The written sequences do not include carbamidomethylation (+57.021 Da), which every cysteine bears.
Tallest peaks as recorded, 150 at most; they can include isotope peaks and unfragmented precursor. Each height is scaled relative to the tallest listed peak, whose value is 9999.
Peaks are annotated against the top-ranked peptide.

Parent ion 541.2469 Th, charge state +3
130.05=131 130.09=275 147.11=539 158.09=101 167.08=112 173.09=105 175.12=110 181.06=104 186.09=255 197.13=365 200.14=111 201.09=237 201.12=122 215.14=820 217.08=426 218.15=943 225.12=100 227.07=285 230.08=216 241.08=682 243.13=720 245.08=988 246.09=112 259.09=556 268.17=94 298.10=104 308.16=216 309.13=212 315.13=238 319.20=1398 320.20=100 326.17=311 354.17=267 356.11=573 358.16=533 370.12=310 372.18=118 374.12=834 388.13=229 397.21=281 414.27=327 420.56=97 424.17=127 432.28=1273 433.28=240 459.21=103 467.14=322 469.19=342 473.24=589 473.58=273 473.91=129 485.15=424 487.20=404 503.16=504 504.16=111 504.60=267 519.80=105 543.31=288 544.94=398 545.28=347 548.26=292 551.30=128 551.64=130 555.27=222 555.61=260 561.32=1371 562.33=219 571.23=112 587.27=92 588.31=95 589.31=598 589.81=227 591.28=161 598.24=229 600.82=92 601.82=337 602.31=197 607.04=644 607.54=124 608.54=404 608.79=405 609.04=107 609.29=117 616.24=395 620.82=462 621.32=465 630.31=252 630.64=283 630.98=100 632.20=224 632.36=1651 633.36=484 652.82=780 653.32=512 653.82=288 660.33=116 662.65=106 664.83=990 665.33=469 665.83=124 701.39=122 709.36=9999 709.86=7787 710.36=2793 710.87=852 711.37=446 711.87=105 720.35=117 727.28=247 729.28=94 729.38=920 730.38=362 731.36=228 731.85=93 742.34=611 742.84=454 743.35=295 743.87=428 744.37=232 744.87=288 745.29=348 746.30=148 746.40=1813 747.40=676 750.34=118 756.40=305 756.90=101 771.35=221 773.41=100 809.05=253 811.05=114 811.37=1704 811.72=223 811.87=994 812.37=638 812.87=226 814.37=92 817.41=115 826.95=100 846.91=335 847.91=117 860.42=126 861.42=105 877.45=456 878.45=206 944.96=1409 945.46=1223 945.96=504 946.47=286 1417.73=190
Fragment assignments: 130.09 [y1-NH3] | 147.11 [y1] | 200.14 [y2-H2O] | 201.12 [y2-NH3] | 215.14 [a2] | 218.15 [y2] | 225.12 [b2-H2O] | 243.13 [b2] | 315.13 [NAE internal] | 319.20 [y3] | 320.20 [y3 isotope] | 356.11 [EDE-H2O internal] | 358.16 [b3] | 370.12 [EEE-H2O internal] | 374.12 [EDE internal] | 388.13 [EEE internal] | 414.27 [y4-H2O] | 432.28 [y4] | 433.28 [y4 isotope] | 459.21 [a4] | 469.19 [b4-H2O] | 487.20 [b4] | 503.16 [EDEE internal] | 504.16 [EDEE internal isotope] | 543.31 [y5-H2O] | 561.32 [y5] | 562.33 [y5 isotope] | 598.24 [b5-H2O] | 616.24 [b5] | 632.36 [y6] | 633.36 [y6 isotope] | 727.28 [b6-H2O] | 729.38 [y7-NH3] | 730.38 [y7-NH3 isotope] | 745.29 [b6] | 746.40 [y7] | 747.40 [y7 isotope] | 811.37 [p(2+)] | 811.87 [p(2+) isotope] | 812.37 [p(2+) 2nd isotope] | 812.87 [p(2+) 3rd isotope] | 860.42 [y8-NH3] | 861.42 [y8-NH3 isotope] | 877.45 [y8] | 878.45 [y8 isotope]
Possible identities:
1. LEDEEEMNAELTAK - near certain
PTMs: none
Calculated mass: 1620.7189 Da
Precursor mass error: -0.0 ppm
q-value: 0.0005
Observed mass: 1620.719 Da

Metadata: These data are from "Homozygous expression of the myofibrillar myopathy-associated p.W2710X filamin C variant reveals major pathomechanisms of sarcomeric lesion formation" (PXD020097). The analysed material came from Mus musculus. Laser microdissection of type I and II soleus fiber sarcoplasm; formic acid lysis, reduction/alkylation, tryptic digestion; ~200 ng peptides on UltiMate 3000 nano LC coupled to Q Exactive, label-free DDA; Mascot search, spectral counting. Recorded for this sample: material: soleus muscle fiber sarcoplasm, laser-microdissected; extract: tryptic digest. Protein digestion was performed with trypsin. The instrument used was Q Exactive.